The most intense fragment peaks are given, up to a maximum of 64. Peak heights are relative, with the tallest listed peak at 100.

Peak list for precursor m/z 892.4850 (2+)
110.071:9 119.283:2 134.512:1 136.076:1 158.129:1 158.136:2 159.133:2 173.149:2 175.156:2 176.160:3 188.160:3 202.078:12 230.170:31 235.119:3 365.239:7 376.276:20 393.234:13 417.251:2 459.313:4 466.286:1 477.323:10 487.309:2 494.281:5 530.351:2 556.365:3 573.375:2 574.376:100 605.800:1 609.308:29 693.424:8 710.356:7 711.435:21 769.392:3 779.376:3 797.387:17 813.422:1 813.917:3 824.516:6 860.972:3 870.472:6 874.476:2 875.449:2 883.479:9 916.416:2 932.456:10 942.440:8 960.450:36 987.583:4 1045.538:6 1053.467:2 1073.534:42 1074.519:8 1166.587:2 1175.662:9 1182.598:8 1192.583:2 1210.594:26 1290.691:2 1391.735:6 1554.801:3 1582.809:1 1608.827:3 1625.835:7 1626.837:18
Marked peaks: 376.276 y1 +K(tmt), 477.323 y2 +T, 574.376 y3 +P, 711.435 y4 +H, 824.516 y5 +I, 987.583 y6 +Y, 1175.662 y8 +TS, 1290.691 y9 +D, 1391.735 y10 +T, 393.234 b1 +(tmt)-Y, 494.281 b2 +T, 609.308 b3 +D, 710.356 b4 +T, 797.387 b5 +S, 960.450 b6 +Y, 1073.534 b7 +I, 1210.594 b8 +H, 605.800 b8++, 459.313 y2-H2O, 556.365 y3-H2O, 693.424 y4-H2O, 779.376 b5-H2O, 942.440 b6-H2O, 1192.583 b8-H2O, 365.239 a1, 466.286 a2, 769.392 a5, 932.456 a6, 1045.538 a7, 1182.598 a8, 883.479 precursor-H2O++, 235.119 int. HP, 110.071 immonium H, 136.076 immonium Y, 230.170 cleaved tag
Possible identities:
  (tmt)-YTDTSYIHPTK(tmt) (0.99)
Formula: C76[13C]8H128N16[15N]2O24; Calculated mass: 1782.9558 Da; Explained intensity: 83%; Bond coverage: 10 of 10; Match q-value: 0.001

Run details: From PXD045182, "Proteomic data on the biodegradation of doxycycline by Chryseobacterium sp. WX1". The biological source of the sample is Chryseobacterium sp. P567. The sample: strain: WX1; material: cells; time: 24 h; medium: doxycycline degradation medium. Digestion of the proteins employed trypsin. The spectra come from Orbitrap Exploris 480, and fragmentation was by HCD.